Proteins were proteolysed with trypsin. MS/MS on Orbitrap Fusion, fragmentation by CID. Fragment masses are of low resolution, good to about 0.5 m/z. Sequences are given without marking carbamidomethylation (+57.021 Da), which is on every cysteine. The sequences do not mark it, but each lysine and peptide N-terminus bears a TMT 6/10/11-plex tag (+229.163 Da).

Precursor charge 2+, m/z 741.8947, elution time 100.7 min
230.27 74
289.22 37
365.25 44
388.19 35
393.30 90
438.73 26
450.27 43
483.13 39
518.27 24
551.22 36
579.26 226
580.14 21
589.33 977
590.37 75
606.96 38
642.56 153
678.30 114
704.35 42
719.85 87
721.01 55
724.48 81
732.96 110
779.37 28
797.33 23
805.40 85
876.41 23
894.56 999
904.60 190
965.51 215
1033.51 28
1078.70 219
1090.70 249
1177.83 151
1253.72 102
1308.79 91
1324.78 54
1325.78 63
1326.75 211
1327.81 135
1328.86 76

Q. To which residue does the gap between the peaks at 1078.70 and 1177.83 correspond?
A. Observed 99.13, residue mass 99.07, matched to valine (V).

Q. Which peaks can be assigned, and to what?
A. y4 (518.27); y5 +A (589.33); y6 +D (704.35); y7 +T (805.40); y8 +V (904.60); y9 +E (1033.51); y10 +G (1090.70); b1 +Y (393.30); b2 +G (450.27); b3 +E (579.26); b4 +V (678.30); b5 +T (779.37); b6 +D (894.56); b7 +A (965.51); b8 +I (1078.70); b9 +V (1177.83); b10 +M (1308.79); y2-NH3 (289.22); y3-NH3 (388.19); b6-H2O (876.41); a1 (365.25); a3 (551.22); precursor-H2O^2 (732.96); b3 iso1 (580.14); y5 iso1 (590.37)

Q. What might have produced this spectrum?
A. {"YGEVTDAIVMR": 0.99}

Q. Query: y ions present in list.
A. y4, y5, y6, y7, y8, y9 and y10.

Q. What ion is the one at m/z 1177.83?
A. The m/z 1177.83 peak is b9, meaning the first 9 residues (YGEVTDAIV), charge 1+.

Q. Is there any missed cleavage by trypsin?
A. Count: 0.